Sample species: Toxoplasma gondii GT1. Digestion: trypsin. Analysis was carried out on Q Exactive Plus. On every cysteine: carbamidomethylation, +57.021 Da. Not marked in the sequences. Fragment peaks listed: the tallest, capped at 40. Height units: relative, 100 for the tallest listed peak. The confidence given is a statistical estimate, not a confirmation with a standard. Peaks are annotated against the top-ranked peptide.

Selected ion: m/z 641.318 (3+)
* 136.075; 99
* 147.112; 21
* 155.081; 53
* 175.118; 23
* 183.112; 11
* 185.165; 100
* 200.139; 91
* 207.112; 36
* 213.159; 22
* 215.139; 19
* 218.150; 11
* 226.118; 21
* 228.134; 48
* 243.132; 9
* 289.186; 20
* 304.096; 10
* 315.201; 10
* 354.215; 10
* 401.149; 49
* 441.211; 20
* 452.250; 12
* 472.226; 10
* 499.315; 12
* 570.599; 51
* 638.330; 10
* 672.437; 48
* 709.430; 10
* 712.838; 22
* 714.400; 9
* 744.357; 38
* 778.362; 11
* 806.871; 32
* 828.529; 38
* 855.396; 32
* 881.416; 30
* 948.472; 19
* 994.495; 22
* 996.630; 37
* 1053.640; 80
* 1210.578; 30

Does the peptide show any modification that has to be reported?
Nope.

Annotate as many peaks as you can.
immonium Y at 136.08 | y1 at 147.11 | int PG at 155.08 | a2 at 185.17 | y2-H2O at 200.14 | b2 at 213.16 | int EL-CO at 215.14 | y2 at 218.15 | int EL at 243.13 | y3 at 289.19 | int GMD at 304.10 | int PGMD at 401.15 | y7++ at 441.21 | y4 at 452.25 | y15+++ at 570.60 | y12++ at 712.84 | y6 at 744.36 | y13++ at 778.36 | y14++ at 806.87 | y15++ at 855.40 | y7 at 881.42 | y8 at 994.50 | y10 at 1210.58

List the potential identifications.
VIPGMDVSELHYEYAAK
Conf.: near certain